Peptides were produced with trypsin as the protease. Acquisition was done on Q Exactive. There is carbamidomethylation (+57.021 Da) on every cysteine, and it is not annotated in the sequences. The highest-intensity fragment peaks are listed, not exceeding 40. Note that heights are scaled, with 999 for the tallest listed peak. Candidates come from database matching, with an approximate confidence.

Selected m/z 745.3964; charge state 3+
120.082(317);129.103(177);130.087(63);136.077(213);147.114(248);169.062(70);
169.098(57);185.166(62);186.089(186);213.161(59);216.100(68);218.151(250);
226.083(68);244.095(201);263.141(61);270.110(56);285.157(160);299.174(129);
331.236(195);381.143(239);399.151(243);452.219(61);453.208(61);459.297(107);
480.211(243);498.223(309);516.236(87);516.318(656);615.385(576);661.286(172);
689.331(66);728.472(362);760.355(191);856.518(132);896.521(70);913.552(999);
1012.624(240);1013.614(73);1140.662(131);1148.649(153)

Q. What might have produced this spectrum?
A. EGETVYVSAASGAVGQLVGQLAK (99%)

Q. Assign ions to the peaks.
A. y9+ at 913.55 | y5+ at 516.32 | y6+ at 615.39 | y7+ at 728.47 | b5-H2O+ at 498.22 | y2+ at 218.15 | y1+ at 147.11 | b4-H2O+ at 399.15 | y10+ at 1012.62 | immonium Y at 136.08 | y3+ at 331.24 | b7-H2O+ at 760.36 | GQ internal at 186.09 | y1-H2O+ at 129.10 | b6-H2O+ at 661.29 | VGQ internal at 285.16 | GQL internal at 299.17 | y4+ at 459.30 | b5+ at 516.24 | y9-NH3+ at 896.52 | b2-H2O+ at 169.06 | ASG internal at 216.10 | y1-NH3+ at 130.09 | LV-CO internal at 185.17 | VY internal at 263.14 | LV internal at 213.16

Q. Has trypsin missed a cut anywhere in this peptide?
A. There are none.

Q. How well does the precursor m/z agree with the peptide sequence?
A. Using the theoretical m/z of 745.3936, one obtains an error of +3.7 ppm.